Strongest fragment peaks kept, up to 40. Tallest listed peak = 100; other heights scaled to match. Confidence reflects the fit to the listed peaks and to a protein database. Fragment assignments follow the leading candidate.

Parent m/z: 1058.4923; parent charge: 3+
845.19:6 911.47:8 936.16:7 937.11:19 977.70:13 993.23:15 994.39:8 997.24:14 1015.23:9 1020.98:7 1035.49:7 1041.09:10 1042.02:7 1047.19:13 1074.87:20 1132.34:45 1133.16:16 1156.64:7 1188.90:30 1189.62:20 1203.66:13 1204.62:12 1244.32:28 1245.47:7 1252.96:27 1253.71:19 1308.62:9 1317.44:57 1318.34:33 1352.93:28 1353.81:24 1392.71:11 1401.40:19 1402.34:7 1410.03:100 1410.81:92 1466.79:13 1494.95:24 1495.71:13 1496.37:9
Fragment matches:
y27++: 1410.03
y25++: 1317.44
y22++: 1132.34
y23++: 1188.90
y26++: 1352.93
y24++: 1252.96
y29++: 1494.95
b11: 1189.62
y21++: 1074.87
y20++: 993.23
y12: 1203.66
y12 M+1: 1204.62
b9: 911.47
y10: 1035.49
Candidate sequences:
* NAGINAEQIDYINAHGTSTPAGDQAETDATK 90%
Calculated mass: 3172.4545 Da
Precursor mass error: +0.2 ppm
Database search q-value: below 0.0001
Measured neutral mass: 3172.455 Da

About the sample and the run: The study's record names Bathymodiolus thermophilus and Bathymodiolus azoricus. The sample: material: gill tissue. The enzyme used for digestion was trypsin. The fragment scans are low resolution (about ±0.5 m/z).